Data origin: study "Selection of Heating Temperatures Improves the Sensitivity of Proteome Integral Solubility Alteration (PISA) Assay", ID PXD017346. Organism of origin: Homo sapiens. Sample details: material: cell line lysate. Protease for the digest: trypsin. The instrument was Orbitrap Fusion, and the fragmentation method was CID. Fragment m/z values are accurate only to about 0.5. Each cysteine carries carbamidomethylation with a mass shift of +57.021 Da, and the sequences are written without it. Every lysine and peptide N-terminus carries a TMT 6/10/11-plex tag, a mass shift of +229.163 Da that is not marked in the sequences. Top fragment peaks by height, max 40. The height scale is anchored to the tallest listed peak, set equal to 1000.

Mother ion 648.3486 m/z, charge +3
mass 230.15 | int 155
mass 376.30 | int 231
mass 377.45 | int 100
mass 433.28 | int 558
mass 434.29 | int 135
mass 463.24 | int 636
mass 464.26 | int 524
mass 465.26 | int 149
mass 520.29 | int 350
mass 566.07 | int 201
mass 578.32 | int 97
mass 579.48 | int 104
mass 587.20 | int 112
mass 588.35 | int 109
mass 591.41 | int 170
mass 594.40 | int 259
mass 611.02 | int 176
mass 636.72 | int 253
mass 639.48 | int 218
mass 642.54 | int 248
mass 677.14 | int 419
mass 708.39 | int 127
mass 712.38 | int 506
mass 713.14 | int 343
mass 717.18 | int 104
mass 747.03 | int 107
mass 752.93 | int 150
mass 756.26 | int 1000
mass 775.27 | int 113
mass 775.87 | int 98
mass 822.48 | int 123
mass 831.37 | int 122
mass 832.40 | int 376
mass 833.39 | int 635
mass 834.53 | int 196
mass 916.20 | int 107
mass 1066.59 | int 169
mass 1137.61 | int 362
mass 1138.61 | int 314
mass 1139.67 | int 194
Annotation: b13++ at 756.26; y2 at 433.28; b12++ at 712.38; b11++ at 677.14; y3 at 520.29; b10-H2O++ at 594.40; precursor-H2O+++ at 642.54; y1 at 376.30; b9-H2O++ at 566.07; y4 at 591.41; y2 isotope at 434.29; b13-H2O++ at 747.03; y10++ at 578.32
Leading candidate: EVMQATATSGFASGK
Est. probability: 0.90
Modified residues: only the fixed ones; Matched intensity: 41%; Protein match: Isoform 4 of WW domain-containing adapter protein with coiled-coil (WAC, Q9BTA9-5); Protein's organism: Homo sapiens